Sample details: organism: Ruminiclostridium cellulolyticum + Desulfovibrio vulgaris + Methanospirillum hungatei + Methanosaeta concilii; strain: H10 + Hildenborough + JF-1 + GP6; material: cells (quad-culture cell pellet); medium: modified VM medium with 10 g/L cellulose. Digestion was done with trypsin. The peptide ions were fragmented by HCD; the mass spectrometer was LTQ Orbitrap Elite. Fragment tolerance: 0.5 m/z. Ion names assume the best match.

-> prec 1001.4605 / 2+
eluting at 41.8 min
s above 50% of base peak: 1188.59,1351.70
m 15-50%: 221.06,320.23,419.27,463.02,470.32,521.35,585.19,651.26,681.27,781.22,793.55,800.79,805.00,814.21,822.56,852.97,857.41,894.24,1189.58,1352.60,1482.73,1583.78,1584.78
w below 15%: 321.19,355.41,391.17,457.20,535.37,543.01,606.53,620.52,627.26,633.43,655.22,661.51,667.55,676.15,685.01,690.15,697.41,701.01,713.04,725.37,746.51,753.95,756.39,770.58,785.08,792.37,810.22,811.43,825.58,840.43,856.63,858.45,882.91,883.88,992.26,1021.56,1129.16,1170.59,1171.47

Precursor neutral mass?
2000.906 Da, the result of (m/z minus 1.00728) times 2.

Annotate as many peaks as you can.
* 627.26 = y(5)
* 756.39 = y(6) +E
* 857.41 = y(7) +T
* 1188.59 = y(10) +PAY
* 1351.70 = y(11) +Y
* 1482.73 = y(12) +M
* 1583.78 = y(13) +T
* 792.37 = y(13) 2+
* 221.06 = b(2) +YG
* 320.23 = b(3) +V
* 419.27 = b(4) +V
* 651.26 = b(6) +TM
* 840.43 = y(7)-NH3
* 1170.59 = y(10)-H2O
* 633.43 = b(6)-H2O
* 858.45 = y(7) isotope
* 1189.58 = y(10) isotope
* 1352.60 = y(11) isotope
* 1584.78 = y(13) isotope

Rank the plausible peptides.
YGVVTMYPAYTEYDTTK - almost certain

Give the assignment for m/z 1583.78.
The peak at m/z 1583.78 comes from y(13), that is, the last 13 residues (TMYPAYTEYDTTK), charge 1+.

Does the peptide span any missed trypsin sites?
Missed cleavages: none.

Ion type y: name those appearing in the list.
y5, y6, y7, y10, y11, y12 and y13.

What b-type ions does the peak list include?
b2, b3, b4 and b6.